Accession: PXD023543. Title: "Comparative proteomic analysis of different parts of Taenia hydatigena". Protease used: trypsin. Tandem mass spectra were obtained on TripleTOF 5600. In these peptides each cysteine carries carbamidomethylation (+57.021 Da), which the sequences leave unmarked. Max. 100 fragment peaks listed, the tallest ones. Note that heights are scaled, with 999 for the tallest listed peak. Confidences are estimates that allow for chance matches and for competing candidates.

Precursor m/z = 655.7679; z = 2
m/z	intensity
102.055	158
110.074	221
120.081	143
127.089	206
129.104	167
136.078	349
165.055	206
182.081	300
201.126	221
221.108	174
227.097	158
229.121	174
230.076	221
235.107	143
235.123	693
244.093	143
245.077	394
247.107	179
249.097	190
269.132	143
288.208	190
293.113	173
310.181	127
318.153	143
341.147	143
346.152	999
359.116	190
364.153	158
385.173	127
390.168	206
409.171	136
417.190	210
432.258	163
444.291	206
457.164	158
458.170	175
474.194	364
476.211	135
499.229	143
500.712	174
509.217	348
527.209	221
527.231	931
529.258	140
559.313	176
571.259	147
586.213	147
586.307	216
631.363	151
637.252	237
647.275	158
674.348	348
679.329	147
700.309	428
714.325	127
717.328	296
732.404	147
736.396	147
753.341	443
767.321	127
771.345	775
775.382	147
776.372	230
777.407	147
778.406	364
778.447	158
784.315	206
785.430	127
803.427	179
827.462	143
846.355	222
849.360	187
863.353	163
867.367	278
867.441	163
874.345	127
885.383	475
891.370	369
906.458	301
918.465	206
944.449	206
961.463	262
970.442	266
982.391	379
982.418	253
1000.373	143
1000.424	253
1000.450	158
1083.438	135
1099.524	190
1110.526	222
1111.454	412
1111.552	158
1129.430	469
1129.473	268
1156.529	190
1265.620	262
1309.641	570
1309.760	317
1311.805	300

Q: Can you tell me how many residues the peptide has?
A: 10 residues in total.

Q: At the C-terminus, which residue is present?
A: Tyrosine (Y)

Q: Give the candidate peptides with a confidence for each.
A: HPEYPFNDEY
ID confidence: high
Other contenders: none found

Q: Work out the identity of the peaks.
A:
| m/z | ion |
|---|---|
| 102.055 | immonium E |
| 110.074 | immonium H |
| 120.081 | immonium F |
| 136.078 | immonium Y |
| 182.081 | y1 |
| 235.123 | b2 |
| 293.113 | y2-H2O |
| 346.152 | b3-H2O |
| 390.168 | internal PEY |
| 499.229 | a4 |
| 500.712 | b8++ |
| 509.217 | b4-H2O |
| 527.231 | b4 |
| 753.341 | b6-H2O |
| 771.345 | b6 |
| 784.315 | y6 |
| 867.367 | b7-H2O |
| 885.383 | b7 |
| 982.418 | b8-H2O |
| 1000.424 | b8 |
| 1111.454 | b9-H2O |
| 1129.473 | b9 |